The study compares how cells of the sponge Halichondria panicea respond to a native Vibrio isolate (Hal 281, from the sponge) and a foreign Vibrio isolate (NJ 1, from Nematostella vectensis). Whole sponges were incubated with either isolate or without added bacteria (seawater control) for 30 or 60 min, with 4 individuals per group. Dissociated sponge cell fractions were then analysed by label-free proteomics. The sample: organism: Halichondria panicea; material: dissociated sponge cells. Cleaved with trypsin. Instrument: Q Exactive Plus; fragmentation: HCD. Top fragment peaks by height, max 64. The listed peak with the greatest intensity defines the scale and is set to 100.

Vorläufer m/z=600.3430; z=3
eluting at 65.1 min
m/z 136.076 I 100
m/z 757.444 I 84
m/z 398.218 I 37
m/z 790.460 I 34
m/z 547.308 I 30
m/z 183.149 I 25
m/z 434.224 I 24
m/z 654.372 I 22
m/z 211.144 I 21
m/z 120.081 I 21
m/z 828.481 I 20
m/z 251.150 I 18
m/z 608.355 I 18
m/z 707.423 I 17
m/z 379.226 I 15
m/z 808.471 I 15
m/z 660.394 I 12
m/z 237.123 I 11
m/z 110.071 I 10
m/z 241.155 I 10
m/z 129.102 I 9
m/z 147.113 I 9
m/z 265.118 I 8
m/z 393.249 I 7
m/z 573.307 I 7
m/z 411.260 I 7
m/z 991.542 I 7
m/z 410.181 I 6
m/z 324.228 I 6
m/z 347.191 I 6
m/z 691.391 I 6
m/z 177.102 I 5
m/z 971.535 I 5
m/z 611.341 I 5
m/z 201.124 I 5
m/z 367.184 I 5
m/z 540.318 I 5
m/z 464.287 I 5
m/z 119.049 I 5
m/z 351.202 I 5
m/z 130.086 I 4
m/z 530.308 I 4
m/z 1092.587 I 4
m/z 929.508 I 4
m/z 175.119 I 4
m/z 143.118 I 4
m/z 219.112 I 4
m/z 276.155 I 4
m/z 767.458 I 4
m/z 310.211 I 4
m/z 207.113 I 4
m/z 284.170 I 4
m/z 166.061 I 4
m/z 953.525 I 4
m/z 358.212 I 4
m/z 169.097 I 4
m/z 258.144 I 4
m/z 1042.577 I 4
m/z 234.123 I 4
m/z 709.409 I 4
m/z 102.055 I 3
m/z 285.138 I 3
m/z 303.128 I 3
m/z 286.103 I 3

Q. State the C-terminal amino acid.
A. It is lysine (K).

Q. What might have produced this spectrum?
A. IHFPLVTYAPIISAEK 0.99

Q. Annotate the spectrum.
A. imm. Y at 136.076; y7 at 757.444; b3 at 398.218; b7-H2O at 790.460; y5 at 547.308; internal PL-CO at 183.149; y4 at 434.224; internal PL at 211.144; imm. F at 120.081; y8 at 828.481; b2 at 251.150; b5 at 608.355; b6 at 707.423; y7^2 at 379.226; b7 at 808.471; y6 at 660.394; internal TY-CO at 237.123; imm. H at 110.071; y1-H2O at 129.102; y1 at 147.113; internal TY at 265.118; internal PLVT at 411.260; y9 at 991.542; internal PII at 324.228; y3 at 347.191; b8 at 971.535; internal PIISAE at 611.341; internal VT at 201.124; y1-NH3 at 130.086; y10 at 1092.587; y2 at 276.155; internal PLV at 310.211; b8-H2O at 953.525; internal FPL at 358.212; internal AP at 169.097; y2-H2O at 258.144; b9 at 1042.577; imm. E at 102.055